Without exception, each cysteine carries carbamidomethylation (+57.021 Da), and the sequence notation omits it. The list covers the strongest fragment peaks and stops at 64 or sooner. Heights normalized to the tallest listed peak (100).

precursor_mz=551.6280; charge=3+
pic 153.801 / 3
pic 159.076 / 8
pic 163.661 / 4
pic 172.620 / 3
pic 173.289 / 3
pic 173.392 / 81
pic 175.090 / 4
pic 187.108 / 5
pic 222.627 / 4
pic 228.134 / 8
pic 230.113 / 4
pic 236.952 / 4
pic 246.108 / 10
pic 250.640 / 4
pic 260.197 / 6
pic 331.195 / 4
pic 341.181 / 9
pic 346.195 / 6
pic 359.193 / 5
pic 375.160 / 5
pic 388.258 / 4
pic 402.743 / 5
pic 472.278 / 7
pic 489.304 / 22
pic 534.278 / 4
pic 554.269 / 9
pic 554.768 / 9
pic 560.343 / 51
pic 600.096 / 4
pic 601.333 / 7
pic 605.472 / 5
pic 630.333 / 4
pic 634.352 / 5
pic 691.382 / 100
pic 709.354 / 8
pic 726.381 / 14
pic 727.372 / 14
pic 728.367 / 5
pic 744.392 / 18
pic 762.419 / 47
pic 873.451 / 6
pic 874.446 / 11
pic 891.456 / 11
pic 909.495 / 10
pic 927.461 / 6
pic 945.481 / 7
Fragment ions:
* 691.382 = y6
* 560.343 = y5
* 762.419 = y7
* 489.304 = y4
* 744.392 = b8
* 726.381 = b8-H2O
* 727.372 = b8-NH3
* 891.456 = b9
* 246.108 = b3
* 909.495 = y8
* 341.181 = b4-H2O
* 159.076 = b2
* 945.481 = b10-NH3
* 472.278 = b5
* 346.195 = y6^2
* 260.197 = y2
* 873.451 = b9-H2O
* 359.193 = b4
* 388.258 = y3
* 230.113 = internal TQ
* 331.195 = a4
Sequence: TGSILTGNFAMATQIK, 0.99
Mods: none
Formula: C72H121N19O23S
Mass error: +1.1 ppm
Matched intensity: 63%
Protein match: D-alanyl-D-alanine carboxypeptidase (FEAC_08450, A0A0D8FWD0)
Position in protein: 273-288
Species: Ferrimicrobium acidiphilum
Measured neutral mass: 1651.862 Da
Order not shown by the fragments: T1-G2, T6-N8, I15-K16

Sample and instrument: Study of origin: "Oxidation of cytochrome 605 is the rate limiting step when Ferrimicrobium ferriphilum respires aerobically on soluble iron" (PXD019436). In terms of species, the sample is from Ferrimicrobium acidiphilum DSM 19497. Conditions of this sample: run type: fraction series; strain: DSM 19497; material: cells; fraction: basic reverse phase fraction 02. Protease for the digest: trypsin. Mass spectrometer Orbitrap Fusion, fragmentation HCD.